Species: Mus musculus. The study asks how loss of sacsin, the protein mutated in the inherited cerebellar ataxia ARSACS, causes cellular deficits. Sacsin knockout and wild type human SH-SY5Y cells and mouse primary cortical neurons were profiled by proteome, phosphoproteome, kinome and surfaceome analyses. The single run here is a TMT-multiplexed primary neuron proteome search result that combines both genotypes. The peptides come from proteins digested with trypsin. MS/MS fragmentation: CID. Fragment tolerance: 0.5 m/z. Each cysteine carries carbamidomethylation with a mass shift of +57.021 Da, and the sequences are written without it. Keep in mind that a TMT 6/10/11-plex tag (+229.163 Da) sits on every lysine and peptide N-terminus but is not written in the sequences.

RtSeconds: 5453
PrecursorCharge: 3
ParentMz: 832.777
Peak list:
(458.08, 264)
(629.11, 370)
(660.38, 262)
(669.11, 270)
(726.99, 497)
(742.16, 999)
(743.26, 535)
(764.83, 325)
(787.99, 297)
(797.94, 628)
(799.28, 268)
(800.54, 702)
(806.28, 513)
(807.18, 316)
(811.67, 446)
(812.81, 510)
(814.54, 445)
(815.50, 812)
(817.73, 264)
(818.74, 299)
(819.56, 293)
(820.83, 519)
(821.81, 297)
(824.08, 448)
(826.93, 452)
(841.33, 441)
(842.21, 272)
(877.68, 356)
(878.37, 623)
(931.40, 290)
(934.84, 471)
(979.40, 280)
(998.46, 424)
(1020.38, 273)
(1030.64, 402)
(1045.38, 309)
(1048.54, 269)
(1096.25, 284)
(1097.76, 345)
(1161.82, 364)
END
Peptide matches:
- LDLSGLTDDETEHVLQVVQR (almost certain)
Theoretical neutral mass: 2495.3070 Da; Bonds covered: 10 of 19; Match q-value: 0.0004; Precursor neutral mass: 2495.309 Da
Labelled peaks: 742.16 (y6); 878.37 (b14^2+); 743.26 (y6 isotope); 726.99 (y12^2+); 934.84 (b15^2+); 826.93 (p-H2O^3+); 841.33 (y7); 998.46 (b16^2+); 629.11 (y5); 1161.82 (b19^2+); 1097.76 (b18^2+); 1020.38 (y18^2+); 842.21 (y7 isotope); 669.11 (y11^2+); 1048.54 (b17^2+); 458.08 (b2); 660.38 (y11-H2O^2+)